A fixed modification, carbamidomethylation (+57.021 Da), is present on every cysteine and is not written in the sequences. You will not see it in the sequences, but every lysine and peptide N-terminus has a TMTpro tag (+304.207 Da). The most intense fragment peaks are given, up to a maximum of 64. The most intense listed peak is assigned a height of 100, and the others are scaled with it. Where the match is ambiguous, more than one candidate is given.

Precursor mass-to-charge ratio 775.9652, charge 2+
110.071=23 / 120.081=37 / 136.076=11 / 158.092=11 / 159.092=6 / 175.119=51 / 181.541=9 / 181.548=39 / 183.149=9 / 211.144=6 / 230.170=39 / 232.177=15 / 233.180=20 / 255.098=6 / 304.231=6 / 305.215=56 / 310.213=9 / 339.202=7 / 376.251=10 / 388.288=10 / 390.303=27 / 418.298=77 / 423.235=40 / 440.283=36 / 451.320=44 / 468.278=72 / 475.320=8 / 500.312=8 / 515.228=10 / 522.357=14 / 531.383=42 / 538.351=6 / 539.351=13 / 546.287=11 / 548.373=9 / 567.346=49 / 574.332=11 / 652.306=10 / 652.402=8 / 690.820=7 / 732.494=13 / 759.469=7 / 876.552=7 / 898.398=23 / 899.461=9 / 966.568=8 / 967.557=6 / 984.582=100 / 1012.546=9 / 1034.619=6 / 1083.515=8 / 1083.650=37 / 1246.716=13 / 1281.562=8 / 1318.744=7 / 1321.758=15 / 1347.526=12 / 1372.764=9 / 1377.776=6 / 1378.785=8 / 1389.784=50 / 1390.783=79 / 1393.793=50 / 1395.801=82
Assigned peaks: y1+ at 175.119, y6+ at 574.332, y10+ at 984.582, y11+ at 1083.650, b1+ at 468.278, b2+ at 567.346, b5+ at 876.552, b7+ at 1034.619, y1-NH3+ at 158.092, y10-H2O+ at 966.568, y10-NH3+ at 967.557, b4-H2O+ at 759.469, a1+ at 440.283, a2+ at 539.351, int(VPL) at 310.213, immonium Y at 136.076, whole tag at 305.215
Match: YVPLVTGLASAR
Assignment confidence: high, 99%
Could also be: none in contention
Intensity explained: 34% | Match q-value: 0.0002 | Protein: F-box only protein 38 (Fbxo38, Q8BMI0) | Location: 251-262 | Organism: Mus musculus

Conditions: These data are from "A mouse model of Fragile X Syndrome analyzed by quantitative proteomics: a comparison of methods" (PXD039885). The sample comes from Mus musculus. The study compares seven quantitative proteomics strategies (label-free DDA, BoxCar, DIA, and several TMTpro methods including MS2, SPS-MS3, real-time search and complementary ion quantification) on cerebellum from wild type and Fmr1 knockout mice, a model of Fragile X Syndrome. Four biological replicates per genotype, each pooled from three mice, were prepared. In TMT runs all samples of both genotypes are multiplexed in one run. Sample conditions: material: cerebellum; tmt mix: wild type and Fmr1 knockout. Digestion was done with trypsin. Spectra were recorded on Orbitrap Eclipse using HCD fragmentation.